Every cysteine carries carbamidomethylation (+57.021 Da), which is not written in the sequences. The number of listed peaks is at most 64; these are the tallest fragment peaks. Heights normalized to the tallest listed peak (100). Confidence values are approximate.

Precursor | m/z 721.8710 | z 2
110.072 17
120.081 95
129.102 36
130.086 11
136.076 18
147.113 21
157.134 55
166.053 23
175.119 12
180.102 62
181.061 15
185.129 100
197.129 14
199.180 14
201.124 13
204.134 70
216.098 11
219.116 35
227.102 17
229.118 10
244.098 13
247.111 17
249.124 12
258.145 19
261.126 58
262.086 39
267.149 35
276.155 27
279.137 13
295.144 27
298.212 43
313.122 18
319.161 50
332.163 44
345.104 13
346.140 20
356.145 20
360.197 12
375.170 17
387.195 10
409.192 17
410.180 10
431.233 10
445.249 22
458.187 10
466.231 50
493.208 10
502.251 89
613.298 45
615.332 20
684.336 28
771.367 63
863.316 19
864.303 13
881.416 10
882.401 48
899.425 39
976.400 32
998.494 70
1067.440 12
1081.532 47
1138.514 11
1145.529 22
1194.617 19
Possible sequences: {"IAIM(+15.99)VQSAFFDGK": "near certain"}
Mods: oxidation on M4
Mass error: -0.1 ppm
Bond coverage: 11 of 12
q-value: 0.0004
Peak identities: {"147.113": "y(1)", "204.134": "y(2)", "319.161": "y(3)", "466.231": "y(4)", "613.298": "y(5)", "684.336": "y(6)", "771.367": "y(7)", "899.425": "y(8)", "998.494": "y(9)", "1145.529": "y(10)", "185.129": "b(2)", "298.212": "b(3)", "445.249": "b(4)", "129.102": "y(1)-18", "130.086": "y(1)-17", "881.416": "y(8)-18", "882.401": "y(8)-17", "1081.532": "y(10)-64", "1194.617": "y(11)-64", "157.134": "a(2)", "216.098": "QS internal", "219.116": "M(+15.99)V-28 internal", "247.111": "M(+15.99)V internal", "261.126": "IM(+15.99) internal", "267.149": "FF-28 internal", "295.144": "FF internal", "332.163": "AIM(+15.99) internal", "360.197": "IM(+15.99)V internal", "375.170": "M(+15.99)VQ internal", "431.233": "AIM(+15.99)V internal", "120.081": "imm(F)"}

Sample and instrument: The study covers Spodoptera frugiperda and Trichoplusia ni. Sample conditions: strain: Sf21; material: cells; extract: tryptic peptides, high pH reversed-phase prefractionated; method: MaxQuant Andromeda peak list, HCD FTMS. Digestion: trypsin. Fragments with a clear isotope pattern were recalculated as singly charged ions.